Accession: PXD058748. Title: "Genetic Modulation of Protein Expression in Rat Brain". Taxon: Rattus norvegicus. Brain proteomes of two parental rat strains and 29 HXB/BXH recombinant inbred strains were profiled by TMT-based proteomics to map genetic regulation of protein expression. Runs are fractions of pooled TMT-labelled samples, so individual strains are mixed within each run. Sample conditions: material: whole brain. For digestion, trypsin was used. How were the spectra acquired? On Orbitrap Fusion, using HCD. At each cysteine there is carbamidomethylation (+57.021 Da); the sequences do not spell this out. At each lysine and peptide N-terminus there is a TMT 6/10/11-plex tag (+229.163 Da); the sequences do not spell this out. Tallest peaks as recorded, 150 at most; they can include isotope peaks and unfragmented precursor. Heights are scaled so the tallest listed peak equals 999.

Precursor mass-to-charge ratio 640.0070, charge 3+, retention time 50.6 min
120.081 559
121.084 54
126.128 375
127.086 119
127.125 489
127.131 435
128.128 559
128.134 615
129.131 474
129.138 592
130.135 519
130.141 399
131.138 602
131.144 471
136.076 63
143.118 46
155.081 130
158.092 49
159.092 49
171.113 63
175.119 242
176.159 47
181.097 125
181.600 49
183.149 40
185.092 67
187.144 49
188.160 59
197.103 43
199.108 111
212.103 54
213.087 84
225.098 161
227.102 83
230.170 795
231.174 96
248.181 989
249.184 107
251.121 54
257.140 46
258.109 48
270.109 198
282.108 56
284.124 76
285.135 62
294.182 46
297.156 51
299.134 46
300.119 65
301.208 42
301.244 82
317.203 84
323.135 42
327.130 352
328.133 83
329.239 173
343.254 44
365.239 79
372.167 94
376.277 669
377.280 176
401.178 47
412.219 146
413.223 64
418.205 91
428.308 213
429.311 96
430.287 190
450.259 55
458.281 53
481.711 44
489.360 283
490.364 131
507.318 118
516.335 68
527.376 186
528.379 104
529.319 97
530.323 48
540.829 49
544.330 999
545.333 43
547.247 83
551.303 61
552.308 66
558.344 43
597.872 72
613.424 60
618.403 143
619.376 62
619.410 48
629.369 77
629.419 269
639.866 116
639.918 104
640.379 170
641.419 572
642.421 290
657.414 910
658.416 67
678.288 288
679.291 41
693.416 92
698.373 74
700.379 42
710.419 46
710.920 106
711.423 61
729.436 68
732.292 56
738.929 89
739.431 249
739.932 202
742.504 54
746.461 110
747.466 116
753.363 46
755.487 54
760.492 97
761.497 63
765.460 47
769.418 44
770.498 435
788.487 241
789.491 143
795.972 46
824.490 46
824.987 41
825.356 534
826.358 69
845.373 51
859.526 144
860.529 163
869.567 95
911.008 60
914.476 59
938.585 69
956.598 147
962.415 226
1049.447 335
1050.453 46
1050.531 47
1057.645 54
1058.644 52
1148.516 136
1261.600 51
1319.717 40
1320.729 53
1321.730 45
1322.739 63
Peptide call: SLNLLVSHFMENER - high
Molecular formula: C81[13C]4H137N22[15N]O25S | Mass error: +0.5 ppm | Cleavages seen: 12 of 13 | Source protein: Ephexin-1 (Ngef, Q5BKC9) | Neutral mass: 1916.999 Da | Residues the ladder does not order: N12-E13
Fragment assignments:
- 175.119: y1
- 418.205: y3
- 547.247: y4
- 678.288: y5
- 825.356: y6
- 962.415: y7
- 481.711: y7++
- 1049.447: y8
- 1148.516: y9
- 1261.600: y10
- 317.203: b1
- 430.287: b2
- 544.330: b3
- 657.414: b4
- 770.498: b5
- 869.567: b6
- 956.598: b7
- 158.092: y1-NH3
- 401.178: y3-NH3
- 938.585: b7-H2O
- 516.335: a3
- 629.419: a4
- 742.504: a5
- 372.167: SHF internal
- 120.081: imm. F
- 230.170: whole tag
- 126.128: reporter ion
- 127.125: reporter ion
- 127.131: reporter ion
- 128.128: reporter ion
- 128.134: reporter ion
- 129.131: reporter ion
- 129.138: reporter ion
- 130.135: reporter ion
- 130.141: reporter ion
- 131.138: reporter ion
- 131.144: reporter ion
- 121.084: imm. F isotope
- 231.174: whole tag isotope
- 545.333: b3 isotope
- 658.416: b4 isotope
- 679.291: y5 isotope
- 826.358: y6 isotope
- 1050.453: y8 isotope
Probable co-eluting peptide: VVVNFAPTIQEIK (3+), giving y1 376.277, b2 428.308, y2 489.360, b3 527.376, y3 618.403, b4 641.419, y4 746.461, b5 788.487, b6 859.526, y7 1057.645